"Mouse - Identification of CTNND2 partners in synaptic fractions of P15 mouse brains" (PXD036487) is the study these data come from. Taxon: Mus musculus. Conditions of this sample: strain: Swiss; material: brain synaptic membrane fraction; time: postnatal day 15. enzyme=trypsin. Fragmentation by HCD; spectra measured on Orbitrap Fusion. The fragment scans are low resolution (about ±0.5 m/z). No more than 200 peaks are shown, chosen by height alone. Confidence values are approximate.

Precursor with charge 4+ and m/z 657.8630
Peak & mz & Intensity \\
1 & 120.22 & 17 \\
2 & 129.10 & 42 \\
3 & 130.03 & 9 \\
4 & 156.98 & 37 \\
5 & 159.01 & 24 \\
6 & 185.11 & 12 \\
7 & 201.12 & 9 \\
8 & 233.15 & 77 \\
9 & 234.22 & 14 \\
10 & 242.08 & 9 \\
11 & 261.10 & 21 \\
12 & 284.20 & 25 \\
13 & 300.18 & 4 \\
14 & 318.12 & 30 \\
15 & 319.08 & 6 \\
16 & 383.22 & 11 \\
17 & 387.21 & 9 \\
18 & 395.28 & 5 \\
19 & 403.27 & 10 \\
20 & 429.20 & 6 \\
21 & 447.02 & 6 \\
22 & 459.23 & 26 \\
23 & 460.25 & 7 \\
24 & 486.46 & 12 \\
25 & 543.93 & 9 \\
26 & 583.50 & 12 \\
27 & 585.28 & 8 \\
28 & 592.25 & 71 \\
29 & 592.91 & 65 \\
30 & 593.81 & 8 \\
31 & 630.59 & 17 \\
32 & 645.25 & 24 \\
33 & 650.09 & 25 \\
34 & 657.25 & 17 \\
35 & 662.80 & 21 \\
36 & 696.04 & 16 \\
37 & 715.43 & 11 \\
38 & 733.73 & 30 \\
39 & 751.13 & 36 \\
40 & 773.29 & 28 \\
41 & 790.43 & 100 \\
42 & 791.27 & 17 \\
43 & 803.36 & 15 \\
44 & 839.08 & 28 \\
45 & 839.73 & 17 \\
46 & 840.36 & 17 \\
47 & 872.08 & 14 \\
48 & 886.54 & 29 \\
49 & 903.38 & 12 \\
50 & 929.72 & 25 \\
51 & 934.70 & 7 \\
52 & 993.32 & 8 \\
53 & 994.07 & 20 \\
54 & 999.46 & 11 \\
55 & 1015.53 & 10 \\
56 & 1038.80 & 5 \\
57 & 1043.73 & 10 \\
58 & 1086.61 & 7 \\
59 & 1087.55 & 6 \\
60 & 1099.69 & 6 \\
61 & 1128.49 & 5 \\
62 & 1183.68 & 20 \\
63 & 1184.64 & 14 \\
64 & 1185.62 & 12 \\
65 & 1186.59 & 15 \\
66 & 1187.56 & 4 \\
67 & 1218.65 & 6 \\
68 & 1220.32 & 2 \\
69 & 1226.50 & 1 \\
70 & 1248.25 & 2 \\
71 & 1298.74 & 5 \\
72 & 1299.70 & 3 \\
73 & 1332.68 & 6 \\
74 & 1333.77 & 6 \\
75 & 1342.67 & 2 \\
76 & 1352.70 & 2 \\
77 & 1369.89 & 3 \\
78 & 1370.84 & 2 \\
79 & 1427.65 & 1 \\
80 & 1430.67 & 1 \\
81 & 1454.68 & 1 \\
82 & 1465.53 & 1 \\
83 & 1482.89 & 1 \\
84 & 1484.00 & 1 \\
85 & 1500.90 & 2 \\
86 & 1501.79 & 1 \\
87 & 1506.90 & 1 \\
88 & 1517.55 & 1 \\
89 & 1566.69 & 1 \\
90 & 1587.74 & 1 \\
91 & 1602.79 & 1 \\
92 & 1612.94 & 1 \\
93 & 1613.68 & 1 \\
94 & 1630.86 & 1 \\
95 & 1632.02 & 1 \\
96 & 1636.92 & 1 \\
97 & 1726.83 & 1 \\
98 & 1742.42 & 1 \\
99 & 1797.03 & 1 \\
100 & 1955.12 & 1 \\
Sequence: LFGLLVKDIEAMDPSILKGEPASGK (almost certain, 99%)
Chemical formula: C119H198N28O36S
Calculated monoisotopic mass: 2627.4244 Da
Mass error: -0.6 ppm
Bonds covered: 16 of 24
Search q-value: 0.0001
Measured neutral mass: 2627.423 Da
Residues the ladder does not order: D8-E10, G19-E20, P21-K25
Fragment annotation: y23^3 at 790.43 | a2 at 233.15 | y12^2 at 592.25 | y1-H2O at 129.10 | y15^2 at 751.13 | b3 at 318.12 | y21^3 at 733.73 | b8 or y9 at 886.54 | y24^3 at 839.08 | y8 at 773.29 | y5 at 459.23 | y13^2 at 650.09 | y18^2 at 929.72 | y7 at 645.25 | b2 at 261.10 | y19^3 at 662.80 | y12 at 1183.68 | Imm-F at 120.22 | y20^3 at 696.04 | y17^2 or b16^2 at 872.08 | y12-H2O^2 at 583.50 | y14^2 at 715.43 | y10 at 999.46 | a4 at 403.27 | y11^2 or y16^3 at 543.93 | y8^2 at 387.21 | y11 at 1086.61 | y5 isotope at 460.25 | y21^2 at 1099.69 | y11 isotope at 1087.55 | y13 at 1298.74 | y12^3 at 395.28 | b10 at 1128.49 | b3-H2O at 300.18 | y13 isotope at 1299.70 | y15 at 1500.90 | y15 isotope at 1501.79